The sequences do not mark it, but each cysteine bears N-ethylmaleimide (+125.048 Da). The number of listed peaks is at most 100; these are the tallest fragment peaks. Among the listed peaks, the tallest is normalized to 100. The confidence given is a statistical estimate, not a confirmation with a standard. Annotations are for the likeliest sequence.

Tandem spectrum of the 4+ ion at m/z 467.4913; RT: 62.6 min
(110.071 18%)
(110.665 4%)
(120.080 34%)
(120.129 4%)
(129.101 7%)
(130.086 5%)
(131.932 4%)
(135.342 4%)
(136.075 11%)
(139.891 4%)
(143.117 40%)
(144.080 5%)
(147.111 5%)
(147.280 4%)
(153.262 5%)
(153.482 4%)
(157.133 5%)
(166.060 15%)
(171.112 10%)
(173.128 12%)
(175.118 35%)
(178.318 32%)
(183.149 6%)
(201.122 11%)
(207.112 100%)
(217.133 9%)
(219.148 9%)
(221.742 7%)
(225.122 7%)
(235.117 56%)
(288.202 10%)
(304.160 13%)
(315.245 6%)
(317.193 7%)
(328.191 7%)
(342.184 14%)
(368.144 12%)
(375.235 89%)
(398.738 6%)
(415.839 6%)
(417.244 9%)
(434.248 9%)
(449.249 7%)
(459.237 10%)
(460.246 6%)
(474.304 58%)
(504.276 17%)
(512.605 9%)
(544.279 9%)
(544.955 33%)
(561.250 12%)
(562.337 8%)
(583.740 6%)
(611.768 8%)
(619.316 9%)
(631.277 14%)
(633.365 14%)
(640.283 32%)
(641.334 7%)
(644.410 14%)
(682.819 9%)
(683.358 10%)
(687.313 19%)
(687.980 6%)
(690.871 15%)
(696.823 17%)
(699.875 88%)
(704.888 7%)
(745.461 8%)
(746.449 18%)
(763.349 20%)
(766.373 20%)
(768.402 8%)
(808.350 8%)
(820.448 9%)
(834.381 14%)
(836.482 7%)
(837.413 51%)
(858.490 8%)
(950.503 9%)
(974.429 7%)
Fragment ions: 110.071 = imm H, 120.080 = imm F, 173.128 = int SL-CO, 175.118 = y1+, 201.122 = int SL, 207.112 = a2+, 235.117 = b4++, 304.160 = y2+, 417.244 = y3+, 449.249 = int HPIT, 459.237 = b8++, 504.276 = y4+, 512.605 = y13+++, 544.279 = y9++, 544.955 = y14+++, 562.337 = int PITHI, 619.316 = y5+, 683.358 = int PHPITH, 690.871 = y12-H2O++, 699.875 = y12++, 766.373 = y6+, 768.402 = y13++, 837.413 = y7+, 950.503 = y8+
Ranking:
  SFPHPITHIAFDSLER: very high, 99%
Mods: none | Theoretical neutral mass: 1865.9424 Da | Precursor mass error: -3.4 ppm | Share of listed intensity explained: 46% | Bonds covered: 12 of 15 | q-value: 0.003 | Termini: one end was not made by the enzyme | Residues the ladder does not order: S1-F2, P5-T7

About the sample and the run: The study's record names Yarrowia lipolytica and Rhodotorula toruloides. Sample details: strain: IFO0880; material: cells; method: label-free data-dependent acquisition, Orbitrap Fusion Lumos. For digestion, trypsin was used. How were the ions fragmented? By HCD.